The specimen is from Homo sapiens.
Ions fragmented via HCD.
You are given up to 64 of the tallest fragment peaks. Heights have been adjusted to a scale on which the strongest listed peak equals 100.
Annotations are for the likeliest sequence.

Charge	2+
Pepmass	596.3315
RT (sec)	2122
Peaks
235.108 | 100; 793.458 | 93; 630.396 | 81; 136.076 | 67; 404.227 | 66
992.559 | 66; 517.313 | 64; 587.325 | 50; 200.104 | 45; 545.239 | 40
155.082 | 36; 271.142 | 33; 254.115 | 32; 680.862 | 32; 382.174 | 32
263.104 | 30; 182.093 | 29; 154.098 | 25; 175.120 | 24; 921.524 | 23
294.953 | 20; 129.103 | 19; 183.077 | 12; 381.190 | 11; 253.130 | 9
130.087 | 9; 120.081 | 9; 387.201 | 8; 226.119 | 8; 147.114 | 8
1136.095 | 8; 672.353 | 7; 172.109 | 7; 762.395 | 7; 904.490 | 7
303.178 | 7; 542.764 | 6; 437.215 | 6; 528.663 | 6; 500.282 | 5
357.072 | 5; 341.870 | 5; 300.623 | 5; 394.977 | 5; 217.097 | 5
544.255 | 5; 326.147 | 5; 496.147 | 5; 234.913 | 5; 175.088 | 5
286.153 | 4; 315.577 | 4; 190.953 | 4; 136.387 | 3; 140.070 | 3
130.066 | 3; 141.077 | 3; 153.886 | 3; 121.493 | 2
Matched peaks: 793.458 = y6; 630.396 = y5; 136.076 = imm Y; 404.227 = y3; 992.559 = y8; 517.313 = y4; 587.325 = precursor-H2O++; 200.104 = b2; 545.239 = b5-NH3; 271.142 = b3; 254.115 = b3-NH3; 382.174 = b4-NH3; 182.093 = b2-H2O; 175.120 = y1; 921.524 = y7; 183.077 = b2-NH3; 381.190 = b4-H2O; 253.130 = b3-H2O; 387.201 = y3-NH3; 172.109 = a2; 904.490 = y7-NH3; 303.178 = y2; 500.282 = y4-NH3; 544.255 = b5-H2O; 286.153 = y2-NH3
Assignment: QAAQYLITQR
ID confidence: 99%
Mods: none; Calculated monoisotopic mass: 1190.6408 Da; Mass error: +6.4 ppm; Matched intensity: 67%; Bonds covered: 8 of 9; Organism: Homo sapiens; Neutral mass: 1190.648 Da; Order taken from the database: Q1-A2